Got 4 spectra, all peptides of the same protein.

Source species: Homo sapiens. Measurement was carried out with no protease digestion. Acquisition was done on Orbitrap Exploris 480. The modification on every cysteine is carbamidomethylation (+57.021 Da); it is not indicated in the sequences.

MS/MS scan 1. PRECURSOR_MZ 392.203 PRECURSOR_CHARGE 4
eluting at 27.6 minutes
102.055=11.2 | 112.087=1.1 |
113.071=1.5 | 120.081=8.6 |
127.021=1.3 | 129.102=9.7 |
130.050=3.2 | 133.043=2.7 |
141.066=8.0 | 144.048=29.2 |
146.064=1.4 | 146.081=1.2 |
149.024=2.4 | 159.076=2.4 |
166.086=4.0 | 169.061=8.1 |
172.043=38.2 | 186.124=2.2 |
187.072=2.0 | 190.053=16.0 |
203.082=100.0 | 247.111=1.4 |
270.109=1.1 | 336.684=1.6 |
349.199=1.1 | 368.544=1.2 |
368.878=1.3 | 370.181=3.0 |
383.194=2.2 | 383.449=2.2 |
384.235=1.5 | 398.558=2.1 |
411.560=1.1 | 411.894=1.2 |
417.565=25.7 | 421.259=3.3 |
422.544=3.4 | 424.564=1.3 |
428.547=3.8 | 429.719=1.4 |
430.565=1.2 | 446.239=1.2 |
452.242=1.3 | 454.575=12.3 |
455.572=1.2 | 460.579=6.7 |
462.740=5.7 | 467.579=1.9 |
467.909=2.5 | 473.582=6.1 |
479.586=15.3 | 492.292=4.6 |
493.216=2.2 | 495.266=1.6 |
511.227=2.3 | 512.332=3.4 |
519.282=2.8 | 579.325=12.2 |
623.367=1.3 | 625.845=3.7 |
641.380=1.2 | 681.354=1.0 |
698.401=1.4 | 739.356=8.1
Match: EGEGRLGKCSARVF
Assignment confidence: firm, 99%
Identified fragments:
166.086	y1+ +F
421.259	y3+ +RV
492.292	y4+ +A
579.325	y5+ +S
739.356	y6+ +C
370.181	y6++
462.740	y8++ +GK
519.282	y9++ +L
398.558	y10+++ +R
625.845	y11++ +G
417.565	y11+++
460.579	y12+++ +E
479.586	y13+++ +G
187.072	b2+ +EG
467.579	b13+++
681.354	y12-H2O++
169.061	b2-H2O+
511.227	b5-H2O+
102.055	a1+
159.076	a2+
384.235	int. GRLG
112.087	imm(R-NH3)
120.081	imm(F)
133.043	imm(C(cam))

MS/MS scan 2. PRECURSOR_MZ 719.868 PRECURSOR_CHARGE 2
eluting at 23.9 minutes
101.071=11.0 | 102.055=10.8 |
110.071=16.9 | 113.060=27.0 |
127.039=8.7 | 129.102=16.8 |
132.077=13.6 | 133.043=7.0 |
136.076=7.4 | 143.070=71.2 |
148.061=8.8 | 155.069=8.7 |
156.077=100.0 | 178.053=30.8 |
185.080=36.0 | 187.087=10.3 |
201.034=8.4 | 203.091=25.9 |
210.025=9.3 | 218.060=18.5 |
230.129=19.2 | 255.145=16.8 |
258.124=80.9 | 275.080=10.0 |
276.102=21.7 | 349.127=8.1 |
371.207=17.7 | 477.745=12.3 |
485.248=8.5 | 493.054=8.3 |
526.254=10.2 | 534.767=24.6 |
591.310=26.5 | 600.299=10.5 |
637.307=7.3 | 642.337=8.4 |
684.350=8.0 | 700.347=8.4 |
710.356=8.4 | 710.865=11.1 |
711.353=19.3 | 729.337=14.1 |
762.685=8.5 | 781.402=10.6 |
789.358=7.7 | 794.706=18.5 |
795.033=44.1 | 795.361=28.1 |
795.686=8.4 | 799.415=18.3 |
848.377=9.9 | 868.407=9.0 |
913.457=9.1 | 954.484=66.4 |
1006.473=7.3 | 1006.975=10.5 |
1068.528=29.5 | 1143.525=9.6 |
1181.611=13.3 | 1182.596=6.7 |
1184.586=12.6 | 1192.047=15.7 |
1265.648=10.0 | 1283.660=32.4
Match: AWINPKEGCKVH
Assignment confidence: firm, 99%
Identified fragments:
156.077	y1+ +H
255.145	y2+ +V
600.299	y5+ +GCK
729.337	y6+ +E
954.484	y8+ +PK
477.745	y8++
1068.528	y9+ +N
534.767	y9++
1181.611	y10+ +I
591.310	y10++
684.350	y11++ +W
258.124	b2+ +AW
371.207	b3+ +I
485.248	b4+ +N
1184.586	b10+
1283.660	b11+ +V
642.337	b11++
1265.648	b11-H2O+
230.129	a2+
710.865	parent-H2O++
711.353	parent-NH3++
218.060	int. GC
700.347	int. PKEGCK
102.055	imm(E)
110.071	imm(H)
133.043	imm(C(cam))

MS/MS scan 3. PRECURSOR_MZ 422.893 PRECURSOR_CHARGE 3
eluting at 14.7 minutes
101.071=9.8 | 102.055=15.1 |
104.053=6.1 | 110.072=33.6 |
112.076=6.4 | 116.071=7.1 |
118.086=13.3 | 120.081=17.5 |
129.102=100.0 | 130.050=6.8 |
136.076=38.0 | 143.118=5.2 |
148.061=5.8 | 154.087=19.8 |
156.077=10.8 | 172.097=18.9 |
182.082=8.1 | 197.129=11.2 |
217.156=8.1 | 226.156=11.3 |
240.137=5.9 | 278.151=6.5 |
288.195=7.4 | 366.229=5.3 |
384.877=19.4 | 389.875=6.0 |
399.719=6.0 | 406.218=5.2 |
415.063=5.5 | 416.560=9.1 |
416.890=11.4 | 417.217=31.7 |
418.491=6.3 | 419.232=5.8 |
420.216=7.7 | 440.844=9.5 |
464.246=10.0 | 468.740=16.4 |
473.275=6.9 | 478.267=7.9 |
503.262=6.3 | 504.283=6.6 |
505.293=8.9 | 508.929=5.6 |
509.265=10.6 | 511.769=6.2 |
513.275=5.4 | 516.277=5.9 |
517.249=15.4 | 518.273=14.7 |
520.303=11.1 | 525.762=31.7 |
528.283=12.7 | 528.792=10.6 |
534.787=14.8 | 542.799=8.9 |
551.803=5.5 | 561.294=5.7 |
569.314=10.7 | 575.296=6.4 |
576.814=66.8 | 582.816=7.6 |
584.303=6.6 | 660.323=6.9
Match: NPKEGCKVHVV
Assignment confidence: firm, 99%
Identified fragments:
118.086	y1+ +V
217.156	y2+ +V
399.719	y7++
528.283	y9++ +KE
576.814	y10++ +P
384.877	y10+++
525.762	b9++
575.296	b10++ +V
517.249	b9-NH3++
416.890	parent-H2O+++
417.217	parent-NH3+++
102.055	imm(E)
110.072	imm(H)

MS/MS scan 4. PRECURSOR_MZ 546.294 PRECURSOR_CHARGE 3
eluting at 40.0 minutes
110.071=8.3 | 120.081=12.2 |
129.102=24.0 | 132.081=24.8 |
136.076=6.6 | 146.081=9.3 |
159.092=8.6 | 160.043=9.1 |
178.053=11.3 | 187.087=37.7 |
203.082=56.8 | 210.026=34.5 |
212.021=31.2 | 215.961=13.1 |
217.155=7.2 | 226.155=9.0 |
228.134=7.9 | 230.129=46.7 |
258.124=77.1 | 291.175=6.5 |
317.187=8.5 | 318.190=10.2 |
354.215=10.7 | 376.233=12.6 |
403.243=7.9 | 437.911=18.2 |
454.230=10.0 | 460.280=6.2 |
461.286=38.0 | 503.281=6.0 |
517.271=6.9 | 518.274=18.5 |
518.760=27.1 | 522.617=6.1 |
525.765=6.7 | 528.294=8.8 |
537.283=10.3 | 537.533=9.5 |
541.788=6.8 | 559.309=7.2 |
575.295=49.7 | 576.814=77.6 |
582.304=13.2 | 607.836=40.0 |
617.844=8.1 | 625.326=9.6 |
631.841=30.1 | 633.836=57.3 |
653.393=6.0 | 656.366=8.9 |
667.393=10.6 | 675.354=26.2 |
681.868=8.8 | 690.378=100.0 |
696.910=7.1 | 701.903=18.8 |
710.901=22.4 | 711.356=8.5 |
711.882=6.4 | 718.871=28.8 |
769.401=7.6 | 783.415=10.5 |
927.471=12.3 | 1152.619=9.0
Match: AWINPKEGCKVHVV
Assignment confidence: firm, 99%
Identified fragments:
217.155	y2+ +VV
354.215	y3+ +H
927.471	y8+
1152.619	y10+ +PK
576.814	y10++
633.836	y11++ +N
690.378	y12++ +I
783.415	y13++ +W
522.617	y13+++
258.124	b2+ +AW
582.304	b5+ +INP
625.326	y11-NH3++
681.868	y12-NH3++
230.129	a2+
110.071	imm(H)
159.092	imm(W)

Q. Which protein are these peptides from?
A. Retinoic acid receptor responder protein 1 (RARRES1, P49788).

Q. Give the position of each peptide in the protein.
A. AWINPKEGCKVH (91-102), AWINPKEGCKVHVV (91-104), NPKEGCKVHVV (94-104), EGEGRLGKCSARVF (118-131).

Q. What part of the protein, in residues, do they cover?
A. Coverage: 28 of 294 residues, 10%.